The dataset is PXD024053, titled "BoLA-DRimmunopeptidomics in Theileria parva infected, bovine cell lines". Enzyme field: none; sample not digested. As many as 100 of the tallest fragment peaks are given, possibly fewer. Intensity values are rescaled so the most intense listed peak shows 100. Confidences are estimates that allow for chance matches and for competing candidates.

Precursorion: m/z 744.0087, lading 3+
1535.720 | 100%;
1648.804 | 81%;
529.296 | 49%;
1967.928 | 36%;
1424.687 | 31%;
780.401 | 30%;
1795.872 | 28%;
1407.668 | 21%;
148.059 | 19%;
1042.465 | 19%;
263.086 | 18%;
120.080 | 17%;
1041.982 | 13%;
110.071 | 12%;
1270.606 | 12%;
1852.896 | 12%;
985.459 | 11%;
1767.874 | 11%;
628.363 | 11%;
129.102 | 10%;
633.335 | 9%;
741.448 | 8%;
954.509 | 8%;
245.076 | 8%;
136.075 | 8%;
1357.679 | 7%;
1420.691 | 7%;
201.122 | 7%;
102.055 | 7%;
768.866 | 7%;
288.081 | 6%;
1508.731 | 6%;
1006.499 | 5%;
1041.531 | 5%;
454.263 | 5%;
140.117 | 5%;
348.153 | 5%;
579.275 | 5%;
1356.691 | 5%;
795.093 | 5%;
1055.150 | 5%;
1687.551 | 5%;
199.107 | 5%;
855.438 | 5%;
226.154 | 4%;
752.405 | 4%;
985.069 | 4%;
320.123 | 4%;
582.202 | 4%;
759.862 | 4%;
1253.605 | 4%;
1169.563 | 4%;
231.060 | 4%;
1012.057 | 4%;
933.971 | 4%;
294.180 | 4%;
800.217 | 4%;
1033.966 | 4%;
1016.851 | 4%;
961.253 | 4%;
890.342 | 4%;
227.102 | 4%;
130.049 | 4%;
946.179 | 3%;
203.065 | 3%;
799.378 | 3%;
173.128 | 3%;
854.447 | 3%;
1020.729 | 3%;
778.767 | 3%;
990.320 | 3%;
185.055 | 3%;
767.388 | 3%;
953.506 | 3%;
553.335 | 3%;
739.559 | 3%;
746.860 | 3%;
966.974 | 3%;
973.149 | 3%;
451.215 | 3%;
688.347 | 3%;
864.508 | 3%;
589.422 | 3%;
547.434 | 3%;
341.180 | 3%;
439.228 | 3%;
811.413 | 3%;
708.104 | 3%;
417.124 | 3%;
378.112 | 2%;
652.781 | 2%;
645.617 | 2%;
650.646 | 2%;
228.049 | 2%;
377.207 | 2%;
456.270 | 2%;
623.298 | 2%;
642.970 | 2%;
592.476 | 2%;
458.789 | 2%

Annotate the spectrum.
148.06,y1
263.09,y2
378.11,y3
582.20,y5
633.34,b5
780.40,b6
439.23,b7++
1006.50,b8
1169.56,b9
1270.61,b10
1407.67,b11
1535.72,b12
1648.80,b13
1795.87,b14
1852.90,b15
1967.93,b16
1041.98,b17++
130.05,y1-H2O
245.08,y2-H2O
417.12,y4-H2O
759.86,b12-NH3++
201.12,a2
752.41,a6
1767.87,a14
199.11,int PE-CO
203.07,int DD-CO
227.10,int PE
231.06,int DD
288.08,int GDD
320.12,int FGD
102.06,E immonium
110.07,H immonium
120.08,F immonium
136.08,Y immonium

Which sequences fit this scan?
DIRTFFPEYTHQLFGDDE [99%]

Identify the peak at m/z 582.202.
m/z: 582.202 | Ion: y5 | Description: the last 5 residues (FGDDE), charge 1+

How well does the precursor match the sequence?
Theory gives m/z 744.0078; the error is then +1.3 ppm.